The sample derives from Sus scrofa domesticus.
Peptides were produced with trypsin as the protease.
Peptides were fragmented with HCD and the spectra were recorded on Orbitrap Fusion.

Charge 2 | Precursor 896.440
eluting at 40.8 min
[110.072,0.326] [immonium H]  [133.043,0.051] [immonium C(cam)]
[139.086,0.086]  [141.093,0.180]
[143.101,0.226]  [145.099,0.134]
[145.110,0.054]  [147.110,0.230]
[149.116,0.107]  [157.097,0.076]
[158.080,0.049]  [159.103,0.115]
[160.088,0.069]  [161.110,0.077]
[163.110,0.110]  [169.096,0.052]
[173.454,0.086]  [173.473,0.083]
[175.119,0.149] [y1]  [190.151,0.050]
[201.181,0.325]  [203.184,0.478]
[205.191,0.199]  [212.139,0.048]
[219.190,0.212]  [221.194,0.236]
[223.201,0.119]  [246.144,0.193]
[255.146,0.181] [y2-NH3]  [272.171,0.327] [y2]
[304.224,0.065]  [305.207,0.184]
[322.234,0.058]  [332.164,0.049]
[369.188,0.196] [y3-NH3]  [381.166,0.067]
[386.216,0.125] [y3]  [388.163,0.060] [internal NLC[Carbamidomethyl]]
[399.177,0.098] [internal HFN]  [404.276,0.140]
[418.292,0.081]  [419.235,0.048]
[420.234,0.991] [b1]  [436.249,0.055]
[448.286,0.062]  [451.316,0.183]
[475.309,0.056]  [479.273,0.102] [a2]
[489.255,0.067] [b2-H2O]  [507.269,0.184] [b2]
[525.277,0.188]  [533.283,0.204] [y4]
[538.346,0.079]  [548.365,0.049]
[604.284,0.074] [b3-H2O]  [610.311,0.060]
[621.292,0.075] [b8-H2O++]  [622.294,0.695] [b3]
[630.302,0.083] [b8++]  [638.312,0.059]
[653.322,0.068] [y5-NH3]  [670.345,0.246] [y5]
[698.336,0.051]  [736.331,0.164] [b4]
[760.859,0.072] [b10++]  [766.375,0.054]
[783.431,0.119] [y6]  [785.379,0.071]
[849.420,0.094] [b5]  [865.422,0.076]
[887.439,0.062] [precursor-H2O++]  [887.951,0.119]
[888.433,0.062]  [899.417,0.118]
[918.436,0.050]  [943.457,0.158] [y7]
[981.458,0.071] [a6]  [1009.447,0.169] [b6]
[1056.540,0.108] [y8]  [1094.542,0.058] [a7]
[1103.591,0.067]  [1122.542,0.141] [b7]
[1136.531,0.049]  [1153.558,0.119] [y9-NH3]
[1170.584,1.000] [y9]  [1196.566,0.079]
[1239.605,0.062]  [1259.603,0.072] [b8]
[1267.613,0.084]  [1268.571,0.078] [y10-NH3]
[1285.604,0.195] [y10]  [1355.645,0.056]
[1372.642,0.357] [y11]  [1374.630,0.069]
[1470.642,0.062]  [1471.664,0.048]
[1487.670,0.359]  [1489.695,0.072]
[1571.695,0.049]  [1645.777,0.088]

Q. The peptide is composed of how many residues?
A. Residue count: 12.

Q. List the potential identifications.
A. [iTRAQ8plex]-DSN[Deamidated]NLC[Carbamidomethyl]LHFNPR
Conf.: 99%

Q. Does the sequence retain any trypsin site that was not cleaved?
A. There are none.